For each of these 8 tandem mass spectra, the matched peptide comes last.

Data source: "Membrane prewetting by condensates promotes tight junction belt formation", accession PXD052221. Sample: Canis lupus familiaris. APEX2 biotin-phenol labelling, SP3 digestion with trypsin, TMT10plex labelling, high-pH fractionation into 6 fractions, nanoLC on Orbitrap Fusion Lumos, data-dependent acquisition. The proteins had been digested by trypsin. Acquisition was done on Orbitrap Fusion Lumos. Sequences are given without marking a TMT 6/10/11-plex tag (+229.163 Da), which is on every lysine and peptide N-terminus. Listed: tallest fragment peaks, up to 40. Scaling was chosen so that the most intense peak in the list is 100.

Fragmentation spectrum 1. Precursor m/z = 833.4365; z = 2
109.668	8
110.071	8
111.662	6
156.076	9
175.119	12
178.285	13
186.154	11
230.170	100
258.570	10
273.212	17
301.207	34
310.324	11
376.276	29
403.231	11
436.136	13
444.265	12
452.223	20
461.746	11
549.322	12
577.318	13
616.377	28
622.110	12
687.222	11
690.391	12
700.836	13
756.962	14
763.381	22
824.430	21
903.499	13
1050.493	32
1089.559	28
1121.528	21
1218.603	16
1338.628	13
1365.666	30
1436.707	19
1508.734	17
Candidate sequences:
* AFEGEASEAVAISR [99%]
Mods: only the fixed ones; Chemical formula: C69[13C]4H117N18[15N]O25; Monoisotopic mass: 1664.8573 Da; Share of listed intensity explained: 57%; Stretches of unproven order: G4-E5, A6-E8, V10-S13
Annotated peaks: y1 +R at 175.119 | y6 at 616.377 | y11 at 1089.559 | y12 +E at 1218.603 | y13 +F at 1365.666 | b1 +A at 301.207 | b3 +FE at 577.318 | b5 +GE at 763.381 | b8 +ASE at 1050.493 | b9 +A at 1121.528 | a1 at 273.212 | a3 at 549.322 | precursor-H2O++ at 824.430 | cleaved tag at 230.170

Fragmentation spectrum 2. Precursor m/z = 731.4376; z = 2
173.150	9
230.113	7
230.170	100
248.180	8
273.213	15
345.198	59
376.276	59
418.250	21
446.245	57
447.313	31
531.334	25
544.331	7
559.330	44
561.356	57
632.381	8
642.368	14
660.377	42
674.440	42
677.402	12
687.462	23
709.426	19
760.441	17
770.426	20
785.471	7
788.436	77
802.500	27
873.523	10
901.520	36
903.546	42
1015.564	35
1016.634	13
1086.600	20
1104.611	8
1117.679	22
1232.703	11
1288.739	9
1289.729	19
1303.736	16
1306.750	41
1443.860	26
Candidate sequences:
* DTLTQLNAK [99%]
Mods: only the fixed ones; Chemical formula: C58[13C]8H114N14[15N]2O20; Monoisotopic mass: 1460.8604 Da; Share of listed intensity explained: 81%; Stretches of unproven order: none
Annotated peaks: y1 +K at 376.276 | y2 +A at 447.313 | y3 +N at 561.356 | y4 +L at 674.440 | y5 +Q at 802.500 | y6 +T at 903.546 | y7 +L at 1016.634 | y8 +T at 1117.679 | b1 +D at 345.198 | b2 +T at 446.245 | b3 +L at 559.330 | b4 +T at 660.377 | b5 +Q at 788.436 | b6 +L at 901.520 | b7 +N at 1015.564 | b8 +A at 1086.600 | y3-NH3 at 544.331 | y5-NH3 at 785.471 | b4-H2O at 642.368 | b5-H2O at 770.426 | a2 at 418.250 | a3 at 531.334 | a4 at 632.381 | a5 at 760.441 | a6 at 873.523 | internal TQ at 230.113 | cleaved tag at 230.170

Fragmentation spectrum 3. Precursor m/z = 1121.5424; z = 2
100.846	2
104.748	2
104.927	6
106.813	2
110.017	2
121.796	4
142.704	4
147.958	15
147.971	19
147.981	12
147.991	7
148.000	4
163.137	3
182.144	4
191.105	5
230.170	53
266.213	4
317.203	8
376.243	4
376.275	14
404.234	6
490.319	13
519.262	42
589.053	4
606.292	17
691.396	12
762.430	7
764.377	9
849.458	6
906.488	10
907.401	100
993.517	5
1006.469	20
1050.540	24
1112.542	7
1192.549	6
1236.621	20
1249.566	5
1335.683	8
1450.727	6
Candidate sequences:
* SSDSWDVWGSGSASNNK [99%]
Mods: only the fixed ones; Chemical formula: C90[13C]8H146N24[15N]2O34; Monoisotopic mass: 2241.0704 Da; Share of listed intensity explained: 79%; Stretches of unproven order: S14-N15
Annotated peaks: y1 +K at 376.275 | y2 +N at 490.319 | y4 +SN at 691.396 | y5 +A at 762.430 | y6 +S at 849.458 | y7 +G at 906.488 | y8 +S at 993.517 | y9 +G at 1050.540 | y10 +W at 1236.621 | y11 +V at 1335.683 | y12 +D at 1450.727 | b1 +S at 317.203 | b2 +S at 404.234 | b3 +D at 519.262 | b4 +S at 606.292 | b6 +WD at 907.401 | b7 +V at 1006.469 | b8 +W at 1192.549 | b9 +G at 1249.566 | a2 at 376.243 | precursor-H2O++ at 1112.542 | cleaved tag at 230.170

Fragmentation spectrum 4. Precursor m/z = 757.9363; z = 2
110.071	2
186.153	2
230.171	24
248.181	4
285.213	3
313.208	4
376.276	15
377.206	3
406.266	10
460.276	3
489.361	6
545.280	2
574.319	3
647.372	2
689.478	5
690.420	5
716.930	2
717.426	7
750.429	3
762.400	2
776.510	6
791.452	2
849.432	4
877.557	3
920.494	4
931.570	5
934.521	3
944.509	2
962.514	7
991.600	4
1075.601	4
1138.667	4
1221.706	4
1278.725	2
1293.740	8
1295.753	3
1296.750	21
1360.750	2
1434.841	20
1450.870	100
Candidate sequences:
* M[Oxidation]FNTSSLLK [90%]
Mods: oxidation on M1; Chemical formula: C62[13C]8H117N13[15N]2O19S; Monoisotopic mass: 1513.8580 Da; Share of listed intensity explained: 30%; Stretches of unproven order: S6-L7
Annotated peaks: y1 +K at 376.276 | y2 +L at 489.361 | y4 +SL at 689.478 | y5 +S at 776.510 | y6 +T at 877.557 | y7 +N at 991.600 | y8 +F at 1138.667 | b1 +M[Oxidation] at 377.206 | b2-CH4SO at 460.276 | b3-CH4SO at 574.319 | b5-CH4SO at 762.400 | b6-CH4SO at 849.432 | b7-CH4SO at 962.514 | b8-CH4SO at 1075.601 | cleaved tag at 230.171

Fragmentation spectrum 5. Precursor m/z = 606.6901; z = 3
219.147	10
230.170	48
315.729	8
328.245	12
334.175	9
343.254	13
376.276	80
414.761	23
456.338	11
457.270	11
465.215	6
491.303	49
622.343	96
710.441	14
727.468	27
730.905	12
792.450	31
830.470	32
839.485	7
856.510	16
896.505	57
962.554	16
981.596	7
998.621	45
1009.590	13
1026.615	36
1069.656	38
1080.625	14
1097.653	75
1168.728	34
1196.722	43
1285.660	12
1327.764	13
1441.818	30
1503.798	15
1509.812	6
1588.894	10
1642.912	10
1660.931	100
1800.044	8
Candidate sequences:
* LIRDEGLAVMDK [99%]
Mods: only the fixed ones; Chemical formula: C74[13C]8H142N18[15N]2O23S; Monoisotopic mass: 1817.0487 Da; Share of listed intensity explained: 72%; Stretches of unproven order: R3-D4
Annotated peaks: y1 +K at 376.276 | y2 +D at 491.303 | y3 +M at 622.343 | y5 +AV at 792.450 | y7 +GL at 962.554 | b1 +L at 343.254 | b2 +I at 456.338 | b4 +RD at 727.468 | b5 +E at 856.510 | b6++ +G at 457.270 | b7 +L at 1026.615 | b8 +A at 1097.653 | b9 +V at 1196.722 | b10 +M at 1327.764 | b4-NH3 at 710.441 | b5-NH3 at 839.485 | b6-NH3 at 896.505 | b7-NH3 at 1009.590 | b8-NH3 at 1080.625 | a7 at 998.621 | a8 at 1069.656 | a9 at 1168.728 | cleaved tag at 230.170

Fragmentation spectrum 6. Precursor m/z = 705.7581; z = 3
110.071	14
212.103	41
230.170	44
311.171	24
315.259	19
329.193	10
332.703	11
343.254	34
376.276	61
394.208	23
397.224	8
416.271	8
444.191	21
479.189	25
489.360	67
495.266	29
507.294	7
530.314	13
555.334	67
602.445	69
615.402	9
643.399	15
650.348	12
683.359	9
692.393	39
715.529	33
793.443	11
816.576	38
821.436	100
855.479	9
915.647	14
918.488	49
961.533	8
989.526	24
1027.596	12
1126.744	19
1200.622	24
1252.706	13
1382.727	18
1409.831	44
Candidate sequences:
* IPDHEPAPNVTILLK [99%]
Mods: only the fixed ones; Chemical formula: C92[13C]8H165N21[15N]2O26; Monoisotopic mass: 2114.2505 Da; Share of listed intensity explained: 80%; Stretches of unproven order: P2-D3, P8-N9
Annotated peaks: y1 +K at 376.276 | y2 +L at 489.360 | y3 +L at 602.445 | y4 +I at 715.529 | y5 +T at 816.576 | y6 +V at 915.647 | y8 +PN at 1126.744 | b1 +I at 343.254 | b3 +PD at 555.334 | b4 +H at 692.393 | b5 +E at 821.436 | b6 +P at 918.488 | b7 +A at 989.526 | b7++ at 495.266 | b9 +PN at 1200.622 | b10++ +V at 650.348 | b11-H2O at 1382.727 | a1 at 315.259 | a5 at 793.443 | a7 at 961.533 | internal PN at 212.103 | internal PNV at 311.171 | internal PDHE at 479.189 | imm. H at 110.071 | cleaved tag at 230.170

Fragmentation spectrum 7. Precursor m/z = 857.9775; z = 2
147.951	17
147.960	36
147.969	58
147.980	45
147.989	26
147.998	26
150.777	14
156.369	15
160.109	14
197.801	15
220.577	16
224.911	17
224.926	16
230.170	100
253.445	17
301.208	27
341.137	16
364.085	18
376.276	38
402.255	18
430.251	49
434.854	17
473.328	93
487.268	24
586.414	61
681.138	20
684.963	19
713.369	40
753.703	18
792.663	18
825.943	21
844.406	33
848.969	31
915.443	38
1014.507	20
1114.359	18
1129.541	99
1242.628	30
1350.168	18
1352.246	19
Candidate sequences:
* AEGPEMAVDLPK [99%]
Mods: only the fixed ones; Chemical formula: C70[13C]8H129N15[15N]2O23S; Monoisotopic mass: 1713.9377 Da; Share of listed intensity explained: 57%; Stretches of unproven order: P4-E5
Annotated peaks: y1 +K at 376.276 | y2 +P at 473.328 | y3 +L at 586.414 | b1 +A at 301.208 | b2 +E at 430.251 | b3 +G at 487.268 | b5 +PE at 713.369 | b6 +M at 844.406 | b7 +A at 915.443 | b8 +V at 1014.507 | b9 +D at 1129.541 | b10 +L at 1242.628 | a2 at 402.255 | precursor-H2O++ at 848.969 | cleaved tag at 230.170

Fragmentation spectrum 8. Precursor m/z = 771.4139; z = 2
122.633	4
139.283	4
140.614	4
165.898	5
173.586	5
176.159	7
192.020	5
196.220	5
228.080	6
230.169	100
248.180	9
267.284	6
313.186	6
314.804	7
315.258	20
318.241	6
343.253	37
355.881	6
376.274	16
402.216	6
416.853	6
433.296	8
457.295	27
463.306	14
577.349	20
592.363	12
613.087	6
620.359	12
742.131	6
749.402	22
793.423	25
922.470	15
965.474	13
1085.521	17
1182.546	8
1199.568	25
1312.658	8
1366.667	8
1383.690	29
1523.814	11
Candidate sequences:
* LNYESENSK [99%]
Mods: only the fixed ones; Chemical formula: C61[13C]8H110N14[15N]2O23; Monoisotopic mass: 1540.8139 Da; Share of listed intensity explained: 68%; Stretches of unproven order: S5-E6
Annotated peaks: y1 +K at 376.274 | y2 +S at 463.306 | y3 +N at 577.349 | y5 +SE at 793.423 | y6 +E at 922.470 | y7 +Y at 1085.521 | y8 +N at 1199.568 | b1 +L at 343.253 | b2 +N at 457.295 | b3 +Y at 620.359 | b4 +E at 749.402 | b6 +SE at 965.474 | y8-NH3 at 1182.546 | a1 at 315.258 | a3 at 592.363 | cleaved tag at 230.169